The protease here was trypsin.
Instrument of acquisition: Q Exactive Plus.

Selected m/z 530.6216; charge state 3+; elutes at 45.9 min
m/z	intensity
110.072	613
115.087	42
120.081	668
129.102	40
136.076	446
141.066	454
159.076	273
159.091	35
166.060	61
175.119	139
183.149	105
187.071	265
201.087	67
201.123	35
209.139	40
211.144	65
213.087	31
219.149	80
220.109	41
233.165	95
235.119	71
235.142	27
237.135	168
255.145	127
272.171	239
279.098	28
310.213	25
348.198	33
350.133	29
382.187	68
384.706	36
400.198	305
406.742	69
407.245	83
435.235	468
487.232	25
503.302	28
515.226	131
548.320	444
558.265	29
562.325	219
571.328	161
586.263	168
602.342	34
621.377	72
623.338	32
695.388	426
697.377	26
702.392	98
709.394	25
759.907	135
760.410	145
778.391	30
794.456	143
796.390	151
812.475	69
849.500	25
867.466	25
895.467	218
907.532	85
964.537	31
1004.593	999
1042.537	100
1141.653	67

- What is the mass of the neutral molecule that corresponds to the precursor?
  Using (m/z − 1.00728) × 3, the mass is 1588.843 Da.

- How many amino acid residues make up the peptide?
  It contains 13 residues.

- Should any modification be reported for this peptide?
  No modifications to list.

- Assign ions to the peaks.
  110.072 [Imm-H] | 120.081 [Imm-F] | 136.076 [Imm-Y] | 159.076 [a_2+] | 175.119 [y_1+] | 183.149 [internal PL-CO] | 187.071 [b_2+] | 209.139 [internal VH-CO] | 211.144 [internal PL] | 235.119 [internal HP] | 237.135 [internal VH] | 255.145 [y_2-NH3+] | 272.171 [y_2+] | 279.098 [internal DY] | 310.213 [internal PLV] | 348.198 [y_5++] | 350.133 [b_3+] | 400.198 [internal YVH] | 435.235 [y_3+] | 515.226 [internal DYVH] | 548.320 [y_4+] | 558.265 [a_5+] | 571.328 [y_9++] | 586.263 [b_5+] | 695.388 [y_5+] | 702.392 [y_11++] | 759.907 [y_12++] | 760.410 [y_12++ isotope] | 778.391 [b_7-H2O+] | 794.456 [y_6+] | 796.390 [b_7+] | 867.466 [a_8+] | 895.467 [b_8+] | 907.532 [y_7+] | 1004.593 [y_8+] | 1042.537 [b_9+] | 1141.653 [y_9+]

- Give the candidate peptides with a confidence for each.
  ADYVHPLVFLYPR (prob. 99%)

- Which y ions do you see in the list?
  y1, y2, y3, y4, y5, y6, y7, y8, y9, y11 and y12.

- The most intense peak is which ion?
  The peak at m/z 1004.593 is assigned to y_8+, which represents the last 8 residues (PLVFLYPR), charge 1+.

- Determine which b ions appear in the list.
  b2, b3, b5, b7, b8 and b9.